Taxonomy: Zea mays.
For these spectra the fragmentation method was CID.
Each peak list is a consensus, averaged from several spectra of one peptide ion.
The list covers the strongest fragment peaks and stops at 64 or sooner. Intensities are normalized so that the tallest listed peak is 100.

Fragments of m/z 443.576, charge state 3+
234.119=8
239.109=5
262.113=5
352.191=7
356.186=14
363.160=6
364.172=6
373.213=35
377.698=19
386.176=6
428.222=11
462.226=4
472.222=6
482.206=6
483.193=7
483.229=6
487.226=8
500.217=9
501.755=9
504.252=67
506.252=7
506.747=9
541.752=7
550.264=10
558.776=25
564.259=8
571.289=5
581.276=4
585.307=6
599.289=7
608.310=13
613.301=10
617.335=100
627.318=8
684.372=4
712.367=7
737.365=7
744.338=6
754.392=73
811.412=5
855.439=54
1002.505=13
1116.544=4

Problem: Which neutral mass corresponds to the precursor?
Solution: 1327.706 Da = 3 × (m/z − 1.00728).

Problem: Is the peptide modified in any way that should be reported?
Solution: The answer is no.

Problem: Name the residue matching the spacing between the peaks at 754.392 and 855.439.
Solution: Observed 101.047, residue mass 101.048, matched to threonine (T).

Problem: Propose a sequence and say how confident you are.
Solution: LVNFTHLMPTR (99%)

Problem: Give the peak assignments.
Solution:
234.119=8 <internal NF-CO>
239.109=5 <internal TH>
262.113=5 <internal NF>
352.191=7 <internal THL>
356.186=14 <y3-NH3>
363.160=6 <internal NFT>
364.172=6 <unassigned>
373.213=35 <y3>
377.698=19 <y6++>
386.176=6 <internal FTH>
428.222=11 <y7++>
462.226=4 <internal VNFT>
472.222=6 <unassigned>
482.206=6 <unassigned>
483.193=7 <unassigned>
483.229=6 <internal THLM>
487.226=8 <y4-NH3>
500.217=9 <internal NFTH>
501.755=9 <y8++>
504.252=67 <y4>
506.252=7 <unassigned>
506.747=9 <unassigned>
541.752=7 <unassigned>
550.264=10 <y9-NH3++>
558.776=25 <y9++>
564.259=8 <unassigned>
571.289=5 <unassigned>
581.276=4 <unassigned>
585.307=6 <unassigned>
599.289=7 <unassigned>
608.310=13 <y10++>
613.301=10 <unassigned>
617.335=100 <y5>
627.318=8 <unassigned>
684.372=4 <a6>
712.367=7 <b6>
737.365=7 <y6-NH3>
744.338=6 <unassigned>
754.392=73 <y6>
811.412=5 <unassigned>
855.439=54 <y7>
1002.505=13 <y8>
1116.544=4 <y9>